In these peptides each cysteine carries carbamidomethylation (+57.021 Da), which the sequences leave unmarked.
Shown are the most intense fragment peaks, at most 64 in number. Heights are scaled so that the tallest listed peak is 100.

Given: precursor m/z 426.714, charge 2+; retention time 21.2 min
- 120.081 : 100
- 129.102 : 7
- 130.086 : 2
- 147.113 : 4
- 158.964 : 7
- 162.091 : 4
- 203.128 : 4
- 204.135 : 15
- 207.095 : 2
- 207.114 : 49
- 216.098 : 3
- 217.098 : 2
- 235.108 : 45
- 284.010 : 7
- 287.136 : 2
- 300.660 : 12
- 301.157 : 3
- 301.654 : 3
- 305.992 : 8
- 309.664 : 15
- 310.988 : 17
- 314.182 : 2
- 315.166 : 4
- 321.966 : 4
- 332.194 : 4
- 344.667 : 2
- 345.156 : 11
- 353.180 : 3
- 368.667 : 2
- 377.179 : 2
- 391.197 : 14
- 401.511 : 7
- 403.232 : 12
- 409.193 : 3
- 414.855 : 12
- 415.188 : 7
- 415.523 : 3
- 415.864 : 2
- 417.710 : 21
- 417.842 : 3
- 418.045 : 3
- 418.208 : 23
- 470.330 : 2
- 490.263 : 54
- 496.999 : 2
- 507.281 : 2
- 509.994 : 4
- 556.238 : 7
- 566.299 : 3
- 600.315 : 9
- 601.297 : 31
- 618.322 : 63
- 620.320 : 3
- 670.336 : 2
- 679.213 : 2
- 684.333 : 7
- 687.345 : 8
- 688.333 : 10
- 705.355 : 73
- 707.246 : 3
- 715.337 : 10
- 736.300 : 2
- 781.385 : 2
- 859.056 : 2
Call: FSQSAQGK
ID confidence: high, 99%
Also possible: none found
Molecular formula: C36H57N11O13 | Bond coverage: 7 of 7 | Taxon: Homo sapiens | Order not shown by the fragments: none
Peak identities:
m/z 147.113: y1
m/z 204.135: y2
m/z 332.194: y3
m/z 403.232: y4
m/z 490.263: y5
m/z 618.322: y6
m/z 309.664: y6²⁺
m/z 705.355: y7
m/z 353.180: y7²⁺
m/z 235.108: b2
m/z 129.102: y1-H2O
m/z 130.086: y1-NH3
m/z 314.182: y3-H2O
m/z 315.166: y3-NH3
m/z 600.315: y6-H2O
m/z 601.297: y6-NH3
m/z 300.660: y6-H2O²⁺
m/z 687.345: y7-H2O
m/z 688.333: y7-NH3
m/z 344.667: y7-NH3²⁺
m/z 217.098: b2-H2O
m/z 345.156: b3-H2O
m/z 207.114: a2
m/z 417.710: precursor-H2O²⁺
m/z 216.098: int. SQ
m/z 287.136: int. QSA
m/z 120.081: imm(F)

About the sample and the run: Taxon: Homo sapiens. Dissociation method: HCD.